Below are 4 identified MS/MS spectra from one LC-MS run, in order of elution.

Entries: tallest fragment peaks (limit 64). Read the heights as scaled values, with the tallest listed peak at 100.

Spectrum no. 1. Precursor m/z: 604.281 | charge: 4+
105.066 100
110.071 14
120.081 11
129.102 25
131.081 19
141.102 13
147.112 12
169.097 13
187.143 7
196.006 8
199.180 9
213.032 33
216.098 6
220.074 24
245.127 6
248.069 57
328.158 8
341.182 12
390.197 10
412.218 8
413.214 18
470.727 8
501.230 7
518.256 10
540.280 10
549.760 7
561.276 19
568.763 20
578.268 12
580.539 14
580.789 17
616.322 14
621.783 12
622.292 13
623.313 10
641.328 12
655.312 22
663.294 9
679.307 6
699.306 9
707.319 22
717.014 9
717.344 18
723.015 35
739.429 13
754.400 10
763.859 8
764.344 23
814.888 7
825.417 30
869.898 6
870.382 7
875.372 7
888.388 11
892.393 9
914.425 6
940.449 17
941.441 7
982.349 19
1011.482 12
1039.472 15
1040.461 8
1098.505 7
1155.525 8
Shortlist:
1) SC(cam)PDKAQTIGNSGSAN(deam)GIHQQDK | very strong, 99%
Annotation: 110.07 (imm(H)); 129.10 (y1-H2O); 147.11 (y1); 216.10 (int(GSA)); 220.07 (a2); 248.07 (b2); 328.16 (y5(2+)); 341.18 (int(PDK)); 390.20 (y3); 412.22 (int(PDKA)); 413.21 (y7(2+)); 470.73 (y8(2+)); 518.26 (y4); 549.76 (y10(2+)); 578.27 (y11(2+)); 621.78 (y12(2+)); 655.31 (y5); 707.32 (y14(2+)); 723.02 (y21(3+)); 763.86 (y15(2+)); 825.42 (y7); 869.90 (y17-NH3(2+)); 870.38 (b8-H2O); 888.39 (b8); 940.45 (y8); 1011.48 (y9); 1098.51 (y10); 1155.53 (y11)

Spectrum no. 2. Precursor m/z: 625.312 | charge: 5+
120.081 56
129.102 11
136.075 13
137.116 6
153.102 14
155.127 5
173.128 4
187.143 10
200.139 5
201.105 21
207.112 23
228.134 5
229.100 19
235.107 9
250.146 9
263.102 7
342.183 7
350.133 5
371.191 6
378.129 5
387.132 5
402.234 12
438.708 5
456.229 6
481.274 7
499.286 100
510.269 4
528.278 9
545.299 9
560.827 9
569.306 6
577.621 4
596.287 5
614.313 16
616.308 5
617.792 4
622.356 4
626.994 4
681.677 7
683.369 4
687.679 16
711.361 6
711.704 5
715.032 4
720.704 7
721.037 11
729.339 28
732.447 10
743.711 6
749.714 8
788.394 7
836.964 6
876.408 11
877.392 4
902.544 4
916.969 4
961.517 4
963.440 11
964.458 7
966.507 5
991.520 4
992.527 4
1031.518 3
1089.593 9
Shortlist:
1) PMINLYTDKDTGKPKGEATVSFDDPPSAK | strong, 90%
Annotation: 120.08 (imm(F)); 129.10 (y1-H2O); 136.08 (imm(Y)); 200.14 (y2-H2O); 201.11 (a2); 207.11 (int(SF-CO)); 228.13 (int(IN)); 229.10 (b2); 235.11 (int(SF)); 250.15 (y5(2+)); 263.10 (int(FD)); 342.18 (b3); 350.13 (int(SFD)); 378.13 (int(FDD)); 402.23 (y4); 438.71 (y8(2+)); 456.23 (b4); 481.27 (y5-H2O); 499.29 (y5); 569.31 (b5); 596.29 (b10(2+)); 614.31 (y6); 687.68 (b19(3+)); 720.70 (b20(3+)); 721.04 (b20(3+)+i); 729.34 (y7); 749.71 (b21(3+)); 876.41 (y8); 963.44 (y9)

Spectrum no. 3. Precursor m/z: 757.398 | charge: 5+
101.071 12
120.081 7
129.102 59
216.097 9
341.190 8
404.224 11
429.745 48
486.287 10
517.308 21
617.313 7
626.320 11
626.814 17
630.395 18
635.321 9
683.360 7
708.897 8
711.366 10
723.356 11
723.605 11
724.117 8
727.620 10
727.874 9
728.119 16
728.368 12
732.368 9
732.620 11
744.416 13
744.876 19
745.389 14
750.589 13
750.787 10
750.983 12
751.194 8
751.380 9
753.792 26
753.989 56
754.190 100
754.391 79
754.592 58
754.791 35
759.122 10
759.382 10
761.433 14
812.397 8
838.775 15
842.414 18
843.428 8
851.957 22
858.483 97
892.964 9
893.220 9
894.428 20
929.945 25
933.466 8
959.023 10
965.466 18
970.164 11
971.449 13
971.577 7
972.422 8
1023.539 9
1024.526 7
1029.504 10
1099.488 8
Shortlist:
1) QSDIKKPENTQPENKETISQATSEKLPMILTQR | strong, 90%
Annotation: 101.07 (a1); 216.10 (b2); 404.22 (y3); 429.75 (y7(2+)); 486.29 (y8(2+)); 517.31 (y4); 626.32 (b11-H2O(2+)); 626.81 (b11-NH3(2+)); 630.40 (y5); 635.32 (b11(2+)); 708.90 (y12(2+)); 723.36 (b19(3+)); 744.42 (y13(2+)); 753.79 (precursor-H2O(5+)); 753.99 (precursor-NH3(5+)); 754.19 (precursor-NH3(5+)+i); 754.39 (precursor-NH3(5+)+2i); 754.59 (precursor-NH3(5+)+3i); 761.43 (y6); 838.78 (y22(3+)); 851.96 (y15(2+)); 858.48 (y7); 959.02 (y17(2+)); 971.58 (y8); 1023.54 (y18(2+))

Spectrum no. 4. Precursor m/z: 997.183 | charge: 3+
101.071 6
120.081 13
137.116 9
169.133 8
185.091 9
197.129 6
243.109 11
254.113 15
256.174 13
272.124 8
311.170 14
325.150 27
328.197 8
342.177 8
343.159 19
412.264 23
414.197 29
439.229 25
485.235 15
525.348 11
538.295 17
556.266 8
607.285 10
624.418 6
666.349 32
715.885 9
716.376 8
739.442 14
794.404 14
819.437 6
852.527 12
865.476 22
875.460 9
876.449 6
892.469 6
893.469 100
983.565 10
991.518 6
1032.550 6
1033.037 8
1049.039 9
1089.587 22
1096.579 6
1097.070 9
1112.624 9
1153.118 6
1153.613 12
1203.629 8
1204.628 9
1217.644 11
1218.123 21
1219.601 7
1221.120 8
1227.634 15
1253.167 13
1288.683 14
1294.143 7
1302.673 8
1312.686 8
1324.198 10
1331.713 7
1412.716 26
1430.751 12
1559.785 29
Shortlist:
1) (ac)-AASAAAAELQASGGPRHPVC(cam)LLVLGMAGSGK | strong, 90%
Annotation: 101.07 (imm(Q)); 185.09 (b2); 254.11 (b3-H2O); 272.12 (b3); 325.15 (b4-H2O); 343.16 (b4); 414.20 (b5); 485.24 (b6); 556.27 (b7); 607.29 (y7); 819.44 (y9); 991.52 (precursor-NH3(3+)); 1032.55 (y21(2+)); 1096.58 (y22(2+)); 1153.12 (y23(2+)); 1153.61 (y23(2+)+i); 1217.64 (y24(2+)); 1253.17 (y25(2+)); 1288.68 (y26(2+)); 1312.69 (b27-H2O(2+)); 1324.20 (y27(2+))

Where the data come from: The sample comes from Homo sapiens. Digestion protease: trypsin. Peptide fragmentation: HCD.